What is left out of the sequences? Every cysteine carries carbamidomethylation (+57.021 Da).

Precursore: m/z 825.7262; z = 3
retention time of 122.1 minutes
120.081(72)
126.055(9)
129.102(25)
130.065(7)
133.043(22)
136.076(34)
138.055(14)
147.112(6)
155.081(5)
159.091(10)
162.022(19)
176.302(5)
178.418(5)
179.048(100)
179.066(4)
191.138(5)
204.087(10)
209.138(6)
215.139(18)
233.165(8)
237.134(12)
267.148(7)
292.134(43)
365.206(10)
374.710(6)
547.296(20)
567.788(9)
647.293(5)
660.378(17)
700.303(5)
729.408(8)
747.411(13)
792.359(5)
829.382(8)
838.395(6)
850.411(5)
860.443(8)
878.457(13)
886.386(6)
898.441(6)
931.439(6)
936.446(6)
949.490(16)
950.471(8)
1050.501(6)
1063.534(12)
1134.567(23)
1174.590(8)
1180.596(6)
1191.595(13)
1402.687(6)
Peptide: HVGPGVLSMANAGPNTNGSQFFIC (prob. 99%)
Calculated monoisotopic mass: 2474.1471 Da | Matched intensity: 63% | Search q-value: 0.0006 | Source protein: Peptidyl-prolyl cis-trans isomerase F, mitochondrial (PPIF, P30405) | Species: Homo sapiens
Ions assigned: 179.05 [y1] | 292.13 [y2] | 237.13 [b2] | 547.30 [b6] | 660.38 [b7] | 747.41 [b8] | 878.46 [b9] | 949.49 [b10] | 1063.53 [b11] | 1134.57 [b12] | 567.79 [b12++] | 1191.60 [b13] | 1402.69 [b15] | 729.41 [b8-H2O] | 365.21 [b8-H2O++] | 860.44 [b9-H2O] | 829.38 [b18-NH3++] | 936.45 [b20-H2O++] | 209.14 [a2] | 155.08 [internal GP] | 120.08 [F immonium] | 133.04 [C(cam) immonium]

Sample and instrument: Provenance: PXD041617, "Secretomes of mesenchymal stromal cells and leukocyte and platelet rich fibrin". The sample material stems from Homo sapiens. Recorded for this sample: material: L-PRF conditioned medium; extract: conditioned medium, 3 kDa ultrafiltration. The peptides come from proteins digested with trypsin. The instrument was LTQ Orbitrap Elite, and the fragmentation method was HCD.